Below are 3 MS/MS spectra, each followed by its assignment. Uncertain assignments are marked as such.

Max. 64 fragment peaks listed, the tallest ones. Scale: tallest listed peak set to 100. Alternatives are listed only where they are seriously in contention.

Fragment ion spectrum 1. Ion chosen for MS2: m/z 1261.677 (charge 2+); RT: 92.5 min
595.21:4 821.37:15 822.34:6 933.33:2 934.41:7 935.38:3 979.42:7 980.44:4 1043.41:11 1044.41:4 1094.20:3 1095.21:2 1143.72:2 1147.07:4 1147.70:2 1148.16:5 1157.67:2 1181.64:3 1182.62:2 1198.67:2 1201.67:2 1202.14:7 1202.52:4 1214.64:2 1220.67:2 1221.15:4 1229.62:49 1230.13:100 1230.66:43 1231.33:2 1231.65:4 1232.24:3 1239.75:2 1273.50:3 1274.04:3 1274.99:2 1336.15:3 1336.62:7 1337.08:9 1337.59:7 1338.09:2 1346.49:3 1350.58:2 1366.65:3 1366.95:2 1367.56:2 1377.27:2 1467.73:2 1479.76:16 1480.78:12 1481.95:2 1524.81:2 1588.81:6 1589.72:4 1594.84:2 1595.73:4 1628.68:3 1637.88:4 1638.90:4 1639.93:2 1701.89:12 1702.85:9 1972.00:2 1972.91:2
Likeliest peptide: [TMTpro]-VM[Oxidation]FTEDLK[TMTpro]LPESFDAR 90%
Matched intensity: 26%
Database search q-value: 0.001
Marked peaks: y5 595.21; y7 821.37; y8 934.41; y9 1366.65; y10 1479.76; y11 1594.84; y14 1972.00; b6 1043.41; b8 1588.81; b9 1701.89; y7+i 822.34; y8+i 935.38; b6+i 1044.41; y10+i 1480.78; b8+i 1589.72; b9+i 1702.85; y14+i 1972.91

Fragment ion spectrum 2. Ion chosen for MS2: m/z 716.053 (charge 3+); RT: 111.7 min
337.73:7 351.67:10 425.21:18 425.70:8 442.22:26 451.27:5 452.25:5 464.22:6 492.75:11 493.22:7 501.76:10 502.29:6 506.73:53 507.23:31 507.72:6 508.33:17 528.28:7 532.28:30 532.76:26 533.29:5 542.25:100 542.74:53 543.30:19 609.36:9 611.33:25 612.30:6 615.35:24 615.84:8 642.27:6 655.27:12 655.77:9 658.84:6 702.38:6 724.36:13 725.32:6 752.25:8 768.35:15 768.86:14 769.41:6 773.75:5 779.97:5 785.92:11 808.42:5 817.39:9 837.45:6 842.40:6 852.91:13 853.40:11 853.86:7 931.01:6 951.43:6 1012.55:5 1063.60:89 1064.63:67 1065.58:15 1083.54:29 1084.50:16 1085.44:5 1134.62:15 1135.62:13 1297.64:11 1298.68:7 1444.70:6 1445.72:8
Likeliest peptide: [TMTpro]-HPYFYAPELLFFAAR 99%
Matched intensity: 60%
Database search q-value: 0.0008
Marked peaks: y4 464.22; y5 611.33; y6 724.36; y7 837.45; y9 1063.60; y9(2+) 532.28; y10 1134.62; y11 1297.64; y12 1444.70; y14(2+) 852.91; b1 442.22; b3 702.38; b3(2+) 351.67; b4(2+) 425.21; b5 1012.55; b5(2+) 506.73; b6 1083.54; b6(2+) 542.25; b8(2+) 655.27; b10(2+) 768.35; b11(2+) 842.40; y5+i 612.30; y6+i 725.32; y9+i 1064.63; b6+i 1084.50; y10+i 1135.62; y11+i 1298.68

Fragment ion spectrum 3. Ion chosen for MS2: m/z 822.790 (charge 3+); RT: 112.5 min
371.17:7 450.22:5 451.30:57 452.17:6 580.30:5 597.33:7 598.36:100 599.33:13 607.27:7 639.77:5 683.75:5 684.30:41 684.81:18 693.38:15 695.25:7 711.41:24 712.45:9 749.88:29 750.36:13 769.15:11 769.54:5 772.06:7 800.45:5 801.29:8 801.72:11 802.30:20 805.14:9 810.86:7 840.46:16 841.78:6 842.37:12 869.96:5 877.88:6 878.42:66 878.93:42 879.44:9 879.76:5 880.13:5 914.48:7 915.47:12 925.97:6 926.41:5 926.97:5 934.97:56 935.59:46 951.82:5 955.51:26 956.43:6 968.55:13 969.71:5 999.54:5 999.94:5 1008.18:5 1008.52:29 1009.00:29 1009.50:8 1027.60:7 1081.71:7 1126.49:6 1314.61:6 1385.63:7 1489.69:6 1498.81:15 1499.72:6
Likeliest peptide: [TMTpro]-MSATFIGNSTAIQELFK[TMTpro] 40%; [TMTpro]-M[Oxidation]AATFIGNSTAIQELFK[TMTpro] 30%; [TMTpro]-MASTFIGNSTAIQELFK[TMTpro] 15%
Marked peaks, assuming the first: y1 451.30; y2 598.36; y3 711.41; y4 840.46; y5 968.55; y6 1081.71; b4 695.25; b5 842.37; b6 955.51; b8 1126.49; b9(2+) 607.27; b10 1314.61; b11 1385.63; b12 1498.81; b12(2+) 749.88; b14(2+) 878.42; b15(2+) 934.97; b16(2+) 1009.00; y2-18 580.30; b11-18(2+) 684.30; b13-18(2+) 805.14; b15-18(2+) 925.97; b16-18(2+) 999.54; b11(2+) or y3-18 693.38; y1+i 452.17; y2+i 599.33; y3+i 712.45; b6+i 956.43; y5+i 969.71; b12+i 1499.72

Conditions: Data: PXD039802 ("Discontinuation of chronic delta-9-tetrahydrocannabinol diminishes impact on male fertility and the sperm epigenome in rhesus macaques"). The sample was sourced from Macaca mulatta. Proteins were proteolysed with trypsin. Data acquired on Orbitrap Fusion. Expect fragment mass errors of up to 0.5 m/z.